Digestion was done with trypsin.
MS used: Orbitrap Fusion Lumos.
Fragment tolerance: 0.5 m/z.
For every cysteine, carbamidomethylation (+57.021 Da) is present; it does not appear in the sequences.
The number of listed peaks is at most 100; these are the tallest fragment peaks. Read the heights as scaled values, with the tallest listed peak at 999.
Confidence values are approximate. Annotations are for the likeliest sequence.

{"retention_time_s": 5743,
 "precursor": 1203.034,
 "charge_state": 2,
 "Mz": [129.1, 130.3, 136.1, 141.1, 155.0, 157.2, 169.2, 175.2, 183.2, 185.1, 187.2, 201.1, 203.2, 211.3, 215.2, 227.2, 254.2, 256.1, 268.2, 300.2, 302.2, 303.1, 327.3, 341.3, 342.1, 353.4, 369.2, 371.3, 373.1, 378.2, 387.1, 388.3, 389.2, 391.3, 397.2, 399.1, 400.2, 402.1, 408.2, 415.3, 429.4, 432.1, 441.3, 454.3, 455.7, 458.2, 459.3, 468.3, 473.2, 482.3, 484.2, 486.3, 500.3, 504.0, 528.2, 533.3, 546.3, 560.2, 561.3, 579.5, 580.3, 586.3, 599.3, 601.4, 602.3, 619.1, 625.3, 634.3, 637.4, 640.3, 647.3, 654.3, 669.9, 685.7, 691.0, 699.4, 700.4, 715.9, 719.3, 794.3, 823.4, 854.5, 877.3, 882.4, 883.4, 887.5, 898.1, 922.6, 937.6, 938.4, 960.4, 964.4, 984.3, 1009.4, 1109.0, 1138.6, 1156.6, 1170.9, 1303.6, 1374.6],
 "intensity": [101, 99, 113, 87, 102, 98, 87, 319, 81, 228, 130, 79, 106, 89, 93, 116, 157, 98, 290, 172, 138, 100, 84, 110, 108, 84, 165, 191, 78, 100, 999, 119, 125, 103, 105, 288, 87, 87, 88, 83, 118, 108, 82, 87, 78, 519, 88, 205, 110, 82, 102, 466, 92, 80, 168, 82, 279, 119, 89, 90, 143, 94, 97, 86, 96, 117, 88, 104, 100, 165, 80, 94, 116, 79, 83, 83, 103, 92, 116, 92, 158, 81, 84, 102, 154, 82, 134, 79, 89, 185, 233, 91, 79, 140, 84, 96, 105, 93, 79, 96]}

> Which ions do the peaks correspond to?
387.1 (b4); 458.2 (a5); 486.3 (b5); 175.2 (y1); 185.1 (b2); 468.3 (b5-H2O); 938.4 (y7); 369.2 (b4-H2O); 640.3 (b7); 823.4 (y6); 254.2 (b3-H2O); 883.4 (y14++); 580.3 (y4); 1009.4 (y8); 388.3 (b4 isotope); 136.1 (imm(Y)); 1156.6 (y9); 157.2 (y1-H2O or a2); 1374.6 (y11); 1303.6 (y10)

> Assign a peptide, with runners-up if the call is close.
* SPSDVPGLYDAFFADQDEFER (almost certain)

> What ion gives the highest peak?
m/z 387.1, ion b4, the first 4 residues (SPSD), charge 1+.

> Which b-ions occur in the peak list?
b2, b4, b5 and b7.

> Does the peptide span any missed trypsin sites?
None present.

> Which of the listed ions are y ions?
y1, y4, y6, y7, y8, y9, y10, y11 and y14.